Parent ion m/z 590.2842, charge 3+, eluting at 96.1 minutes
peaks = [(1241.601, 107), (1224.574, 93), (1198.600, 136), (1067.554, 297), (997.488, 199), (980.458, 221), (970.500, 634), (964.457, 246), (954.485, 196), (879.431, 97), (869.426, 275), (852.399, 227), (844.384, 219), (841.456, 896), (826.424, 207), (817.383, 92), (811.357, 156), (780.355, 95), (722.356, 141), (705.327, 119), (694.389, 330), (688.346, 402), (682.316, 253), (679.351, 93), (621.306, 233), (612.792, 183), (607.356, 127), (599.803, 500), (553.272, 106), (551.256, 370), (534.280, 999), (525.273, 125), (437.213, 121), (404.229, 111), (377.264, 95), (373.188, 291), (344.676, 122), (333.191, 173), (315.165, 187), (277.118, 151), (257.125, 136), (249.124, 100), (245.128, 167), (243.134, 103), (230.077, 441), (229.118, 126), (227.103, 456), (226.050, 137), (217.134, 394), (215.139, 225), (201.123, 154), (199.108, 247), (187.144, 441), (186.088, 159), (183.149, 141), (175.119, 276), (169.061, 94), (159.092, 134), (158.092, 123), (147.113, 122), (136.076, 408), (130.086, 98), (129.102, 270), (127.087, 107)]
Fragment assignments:
- 437.213: y3 +FRD
- 551.256: y4 +N
- 722.356: y5 +K[Carbamyl]
- 869.426: y6 +F
- 997.488: y7 +Q
- 1241.601: y9 +PF
- 621.306: y9²⁺
- 230.077: b3 +GGD
- 705.327: y5-NH3
- 852.399: y6-NH3
- 980.458: y7-NH3
- 1224.574: y9-NH3
- 612.792: y9-NH3²⁺
Ranking:
1. GGDLGQPFQFK[Carbamyl]NFRD (0.90)
Molecular formula: C79H113N23O24
Calculated mass: 1767.8329 Da
Explained intensity: 19%
Residues the ladder does not order: G1-D3, L4-Q6, P7-F8, F13-D15

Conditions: Cleavage enzyme: trypsin. Instrument used: Q Exactive HF. Fragmentation used: HCD.